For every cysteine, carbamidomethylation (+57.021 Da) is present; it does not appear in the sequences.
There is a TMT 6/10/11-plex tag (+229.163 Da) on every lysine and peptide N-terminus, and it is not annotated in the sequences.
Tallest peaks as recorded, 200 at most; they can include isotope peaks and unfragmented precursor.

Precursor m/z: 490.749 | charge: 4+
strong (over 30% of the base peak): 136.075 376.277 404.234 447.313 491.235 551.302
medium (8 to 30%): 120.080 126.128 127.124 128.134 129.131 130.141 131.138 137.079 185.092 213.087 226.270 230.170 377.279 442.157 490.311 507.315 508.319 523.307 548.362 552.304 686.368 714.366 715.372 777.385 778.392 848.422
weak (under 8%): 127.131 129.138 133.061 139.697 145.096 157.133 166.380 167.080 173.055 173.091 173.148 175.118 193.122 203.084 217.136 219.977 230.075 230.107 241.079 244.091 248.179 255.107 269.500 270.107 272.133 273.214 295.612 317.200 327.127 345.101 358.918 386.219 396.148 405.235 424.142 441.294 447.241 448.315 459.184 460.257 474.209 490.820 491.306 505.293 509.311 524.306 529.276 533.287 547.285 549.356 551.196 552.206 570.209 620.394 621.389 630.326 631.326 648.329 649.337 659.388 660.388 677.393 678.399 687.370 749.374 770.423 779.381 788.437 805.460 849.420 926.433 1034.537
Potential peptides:
1. SSFYPDGGDQETAK, probability 0.99
Molecular formula: C80[13C]8H132N18[15N]2O30 | Theoretical neutral mass: 1958.9627 Da | Matched intensity: 69% | Bond coverage: 10 of 13 | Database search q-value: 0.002 | Protein: Bcl-2-associated transcription factor 1 (BCLAF1, Q9NYF8) | Residues whose order the peaks leave open: P5-D6, G7-D9
Identified fragments: 120.080 [immonium F]; 126.128 [reporter]; 127.124 [reporter]; 127.131 [reporter]; 128.134 [reporter]; 129.131 [reporter]; 129.138 [reporter]; 130.141 [reporter]; 131.138 [reporter]; 136.075 [immonium Y]; 137.079 [immonium Y+i]; 145.096 [int(TA-CO)]; 173.055 [int(DG)]; 173.091 [int(TA)]; 185.092 [int(PD-CO)]; 213.087 [int(PD)]; 230.075 [int(DGG)]; 230.170 [whole tag]; 244.091 [int(DQ)]; 270.107 [int(PDG)]; 317.200 [b1]; 327.127 [int(PDGG)]; 345.101 [int(DGGD)]; 376.277 [y1]; 377.279 [y1+i]; 386.219 [b2-H2O]; 404.234 [b2]; 405.235 [b2+i]; 442.157 [int(PDGGD)]; 447.313 [y2]; 448.315 [y2+i]; 523.307 [a3]; 524.306 [a3+i]; 533.287 [b3-H2O]; 548.362 [y3]; 551.302 [b3]; 552.304 [b3+i]; 659.388 [y4-H2O]; 660.388 [y4-H2O+i]; 677.393 [y4]; 678.399 [y4+i]; 686.368 [a4]; 687.370 [a4+i]; 714.366 [b4]; 715.372 [b4+i]; 788.437 [y5-NH3]; 805.460 [y5]; 926.433 [b6]; 1034.537 [y8]

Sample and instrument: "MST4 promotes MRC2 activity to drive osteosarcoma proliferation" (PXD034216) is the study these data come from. Source species: Homo sapiens. The sample: strain: SaOS-2; material: osteosarcoma cells; tmt mix: MST4 overexpression and empty vector control, three replicates each. Digestion of the proteins employed trypsin. The fragmentation method was HCD, and the measurements were made on Orbitrap Fusion.